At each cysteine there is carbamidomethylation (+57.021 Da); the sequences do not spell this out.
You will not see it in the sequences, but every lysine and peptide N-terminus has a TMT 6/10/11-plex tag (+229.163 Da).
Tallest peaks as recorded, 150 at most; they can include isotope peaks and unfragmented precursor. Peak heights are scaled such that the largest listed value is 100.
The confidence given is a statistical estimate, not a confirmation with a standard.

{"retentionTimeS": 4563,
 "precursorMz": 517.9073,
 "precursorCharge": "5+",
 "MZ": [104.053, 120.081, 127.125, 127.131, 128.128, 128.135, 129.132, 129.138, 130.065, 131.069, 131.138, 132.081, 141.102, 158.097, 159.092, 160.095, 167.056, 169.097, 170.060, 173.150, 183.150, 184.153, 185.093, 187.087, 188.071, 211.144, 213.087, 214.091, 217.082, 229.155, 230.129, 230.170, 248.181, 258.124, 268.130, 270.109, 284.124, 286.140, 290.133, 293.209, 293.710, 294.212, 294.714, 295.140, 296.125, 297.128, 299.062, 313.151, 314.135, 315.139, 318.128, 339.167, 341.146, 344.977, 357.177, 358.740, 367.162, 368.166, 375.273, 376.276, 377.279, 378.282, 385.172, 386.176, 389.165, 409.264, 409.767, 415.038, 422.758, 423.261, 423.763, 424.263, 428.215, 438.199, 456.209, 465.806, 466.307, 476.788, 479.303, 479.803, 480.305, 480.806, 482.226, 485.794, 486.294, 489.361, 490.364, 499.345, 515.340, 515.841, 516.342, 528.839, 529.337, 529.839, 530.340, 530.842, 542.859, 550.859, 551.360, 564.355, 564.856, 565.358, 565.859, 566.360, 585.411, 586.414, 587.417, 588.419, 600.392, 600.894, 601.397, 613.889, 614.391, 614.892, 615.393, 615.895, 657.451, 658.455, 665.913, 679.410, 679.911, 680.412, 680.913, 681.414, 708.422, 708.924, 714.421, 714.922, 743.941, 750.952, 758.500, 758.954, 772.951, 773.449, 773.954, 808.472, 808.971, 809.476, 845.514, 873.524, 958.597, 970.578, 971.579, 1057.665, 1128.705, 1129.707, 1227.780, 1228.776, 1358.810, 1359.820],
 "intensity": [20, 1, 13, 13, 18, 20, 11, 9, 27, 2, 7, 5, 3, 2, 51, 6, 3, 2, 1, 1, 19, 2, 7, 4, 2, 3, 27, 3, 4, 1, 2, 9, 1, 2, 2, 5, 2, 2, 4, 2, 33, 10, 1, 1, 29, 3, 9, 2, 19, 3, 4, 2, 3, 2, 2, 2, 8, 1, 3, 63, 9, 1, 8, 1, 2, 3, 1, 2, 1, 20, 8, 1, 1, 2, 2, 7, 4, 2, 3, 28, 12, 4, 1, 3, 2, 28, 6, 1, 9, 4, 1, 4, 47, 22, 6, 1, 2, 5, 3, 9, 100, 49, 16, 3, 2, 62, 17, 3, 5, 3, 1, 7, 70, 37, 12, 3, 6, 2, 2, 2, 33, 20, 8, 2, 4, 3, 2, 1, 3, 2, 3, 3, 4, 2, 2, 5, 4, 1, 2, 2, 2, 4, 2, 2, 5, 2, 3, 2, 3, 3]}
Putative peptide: KEELVAVMWAPDTAPIK
Certainty: secure
PTMs: only the fixed ones
Intensity explained: 85%
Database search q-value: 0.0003
Protein: Cofilin 1 (non-muscle), like (cfl1l, I3JUP2)
Protein positions: 92-108
Stretches of unproven order: K1-E2
Annotation:
m/z 104.053: Imm-M
m/z 127.125: tag reporter
m/z 127.131: tag reporter
m/z 128.128: tag reporter
m/z 128.135: tag reporter
m/z 129.132: tag reporter
m/z 129.138: tag reporter
m/z 131.138: tag reporter
m/z 141.102: int(AP-28)
m/z 159.092: Imm-W
m/z 160.095: Imm-W M+1
m/z 169.097: int(AP)
m/z 183.150: int(PI-28)
m/z 184.153: int(PI-28) M+1
m/z 185.093: int(PD-28)
m/z 211.144: int(PI)
m/z 213.087: int(PD)
m/z 214.091: int(PD) M+1
m/z 217.082: int(DT)
m/z 230.129: int(WA-28)
m/z 230.170: intact tag
m/z 258.124: int(WA)
m/z 284.124: int(APD)
m/z 290.133: int(MW-28)
m/z 293.710: y3^2+
m/z 294.212: y3^2+ M+1
m/z 294.714: y3^2+ M+2
m/z 296.125: int(PDT-18)
m/z 297.128: int(PDT-18) M+1
m/z 314.135: int(PDT)
m/z 315.139: int(PDT) M+1
m/z 318.128: int(MW)
m/z 358.740: b2^2+
m/z 376.276: y1
m/z 377.279: y1 M+1
m/z 378.282: y1 M+2
m/z 385.172: int(APDT)
m/z 386.176: int(APDT) M+1
m/z 389.165: int(MWA)
m/z 423.261: b3^2+
m/z 423.763: b3^2+ M+1
m/z 424.263: b3^2+ M+2
m/z 476.788: y7-18^2+
m/z 479.803: b4^2+
m/z 480.305: b4^2+ M+1
m/z 480.806: b4^2+ M+2
m/z 482.226: int(PDTAP)
m/z 485.794: y7^2+
m/z 486.294: y7^2+ M+1
m/z 489.361: y2
m/z 490.364: y2 M+1
m/z 529.337: b5^2+
m/z 529.839: b5^2+ M+1
m/z 530.340: b5^2+ M+2
m/z 530.842: b5^2+ M+3
m/z 564.856: b6^2+
m/z 565.358: b6^2+ M+1
m/z 565.859: b6^2+ M+2
m/z 566.360: b6^2+ M+3
m/z 586.414: y3
m/z 587.417: y3 M+1
m/z 588.419: y3 M+2
m/z 614.391: b7^2+
m/z 614.892: b7^2+ M+1
m/z 615.393: b7^2+ M+2
m/z 615.895: b7^2+ M+3
m/z 657.451: y4
m/z 658.455: y4 M+1
m/z 679.911: b8^2+
m/z 680.412: b8^2+ M+1
m/z 680.913: b8^2+ M+2
m/z 681.414: b8^2+ M+3
m/z 758.500: y5
m/z 772.951: b9^2+
m/z 773.449: b9^2+ M+1
m/z 773.954: b9^2+ M+2
m/z 808.472: b10^2+
m/z 808.971: b10^2+ M+1
m/z 809.476: b10^2+ M+2
m/z 845.514: b3
m/z 873.524: y6
m/z 958.597: b4
m/z 970.578: y7
m/z 971.579: y7 M+1
m/z 1057.665: b5
m/z 1128.705: b6
m/z 1129.707: b6 M+1
m/z 1227.780: b7
m/z 1228.776: b7 M+1
m/z 1358.810: b8
m/z 1359.820: b8 M+1

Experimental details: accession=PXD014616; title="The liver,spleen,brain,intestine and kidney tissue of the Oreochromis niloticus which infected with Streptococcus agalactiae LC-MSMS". The biological source of the sample is Oreochromis niloticus niloticus. Experimental condition: fraction: 5. The digest was prepared with trypsin. Spectra were acquired by HCD fragmentation; the instrument was Q Exactive.